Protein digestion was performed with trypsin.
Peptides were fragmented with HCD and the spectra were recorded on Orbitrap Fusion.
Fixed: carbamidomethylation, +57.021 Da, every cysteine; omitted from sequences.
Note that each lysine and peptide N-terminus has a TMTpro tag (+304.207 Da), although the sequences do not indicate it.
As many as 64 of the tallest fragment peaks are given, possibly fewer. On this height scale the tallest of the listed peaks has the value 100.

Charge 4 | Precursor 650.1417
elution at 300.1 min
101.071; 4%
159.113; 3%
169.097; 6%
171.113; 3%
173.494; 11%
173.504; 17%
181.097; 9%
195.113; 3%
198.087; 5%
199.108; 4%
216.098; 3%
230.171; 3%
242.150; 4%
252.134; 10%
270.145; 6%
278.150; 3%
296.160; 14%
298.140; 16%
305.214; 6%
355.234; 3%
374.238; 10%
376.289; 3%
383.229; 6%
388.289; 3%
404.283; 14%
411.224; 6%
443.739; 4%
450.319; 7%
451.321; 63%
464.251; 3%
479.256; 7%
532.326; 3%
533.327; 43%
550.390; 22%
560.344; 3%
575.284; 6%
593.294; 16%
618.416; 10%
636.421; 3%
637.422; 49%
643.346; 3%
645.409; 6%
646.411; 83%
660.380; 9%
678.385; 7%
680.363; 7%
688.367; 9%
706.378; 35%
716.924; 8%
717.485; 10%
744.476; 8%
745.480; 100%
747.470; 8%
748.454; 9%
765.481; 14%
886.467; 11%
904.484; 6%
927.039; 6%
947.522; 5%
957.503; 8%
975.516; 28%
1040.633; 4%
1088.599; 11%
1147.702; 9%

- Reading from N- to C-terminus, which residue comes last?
  That is lysine (K).

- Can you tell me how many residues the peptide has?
  Its length is 19 residues.

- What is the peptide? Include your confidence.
  VELVPPTPAEIPTAIQSVK
Estimated confidence: 99%

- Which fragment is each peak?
  * 451.32 = y1
* 550.39 = y2
* 637.42 = y3
* 765.48 = y4
* 1147.70 = y8
* 927.04 = y15^2+
* 404.28 = b1
* 533.33 = b2
* 646.41 = b3
* 745.48 = b4
* 1040.63 = b7
* 747.47 = y4-H2O
* 748.45 = y4-NH3
* 374.24 = y4-H2O^2+
* 376.29 = a1
* 618.42 = a3
* 717.49 = a4
* 169.10 = internal-PA
* 171.11 = internal-PT-CO
* 181.10 = internal-PT-H2O
* 195.11 = internal-PP
* 198.09 = internal-QS-H2O
* 199.11 = internal-PT
* 216.10 = internal-QS
* 242.15 = internal-IQ
* 252.13 = internal-TPA-H2O
* 270.15 = internal-TPA
* 278.15 = internal-PPT-H2O
* 296.16 = internal-PPT
* 298.14 = internal-PAE
* 383.23 = internal-IPTA
* 411.22 = internal-PAEI
* 464.25 = internal-PPTPA
* 593.29 = internal-PPTPAE
* 101.07 = imm(Q)
* 305.21 = cleaved tag

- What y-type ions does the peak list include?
  y1, y2, y3, y4, y8 and y15.

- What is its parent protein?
  ATP synthase F(0) complex subunit g, mitochondrial (Atp5mg, Q9CPQ8), residues 36 to 54.

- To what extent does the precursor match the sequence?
  Theory gives m/z 650.1407; the error is then +1.5 ppm.